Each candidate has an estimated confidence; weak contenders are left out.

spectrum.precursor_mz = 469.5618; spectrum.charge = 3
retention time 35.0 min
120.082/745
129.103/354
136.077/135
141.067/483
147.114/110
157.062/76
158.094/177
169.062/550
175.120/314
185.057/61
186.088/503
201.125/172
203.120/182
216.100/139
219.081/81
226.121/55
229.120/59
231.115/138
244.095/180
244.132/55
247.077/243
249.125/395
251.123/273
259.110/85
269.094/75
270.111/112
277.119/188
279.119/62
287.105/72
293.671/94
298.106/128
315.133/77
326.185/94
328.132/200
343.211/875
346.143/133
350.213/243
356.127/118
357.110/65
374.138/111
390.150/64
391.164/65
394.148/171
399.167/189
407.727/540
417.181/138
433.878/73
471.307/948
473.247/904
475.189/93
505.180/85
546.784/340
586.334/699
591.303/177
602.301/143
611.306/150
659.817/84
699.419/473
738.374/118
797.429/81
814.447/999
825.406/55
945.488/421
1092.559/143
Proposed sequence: ANEFMDLDKPAR
Confidence: 99%
Also possible: n/a
Mods: none
Molecular formula: C60H95N17O20S
Calculated monoisotopic mass: 1405.6660 Da
Error: -1.7 ppm
Intensity explained: 77%
Bonds covered: 9 of 11
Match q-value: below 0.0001
Source protein: Eukaryotic translation initiation factor 3 subunit A (LOC113502878, A0A7E5WI27)
Organism: Trichoplusia ni
Precursor neutral mass: 1405.664 Da
Ion assignments: 814.447 [y7], 471.307 [y4], 473.247 [y8++], 343.211 [y3], 120.082 [imm F], 586.334 [y5], 169.062 [b2-NH3], 407.727 [y7++], 186.088 [b2], 699.419 [y6], 945.488 [y8], 249.125 [internal EF-CO], 546.784 [y9++], 175.120 [y1], 251.123 [internal FM-CO], 350.213 [y6++], 247.077 [internal MD], 277.119 [internal EF], 244.095 [internal NE], 158.094 [a2], 201.125 [internal DL-CO], 394.148 [internal FMD], 611.306 [y10++], 602.301 [y10-H2O++], 1092.559 [y9], 216.100 [internal NE-CO], 298.106 [b3-NH3], 293.671 [y5++], 326.185 [y3-NH3], 475.189 [internal MDLD], 259.110 [internal EF-H2O], 659.817 [y11-NH3++], 219.081 [internal MD-CO], 315.133 [b3], 391.164 [internal NEF], 279.119 [internal FM], 229.120 [internal DL], 244.132 [internal DK]

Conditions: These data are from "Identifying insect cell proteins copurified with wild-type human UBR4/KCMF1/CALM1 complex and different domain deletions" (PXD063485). The specimen is from Trichoplusia ni. Recorded for this sample: strain: High Five cells; material: purified recombinant human UBR4/KCMF1/CALM1 complex with copurified insect proteins; extract: HisTrap affinity and size-exclusion purification. For digestion, trypsin was used. Spectra were recorded on Orbitrap Exploris 480 using HCD fragmentation.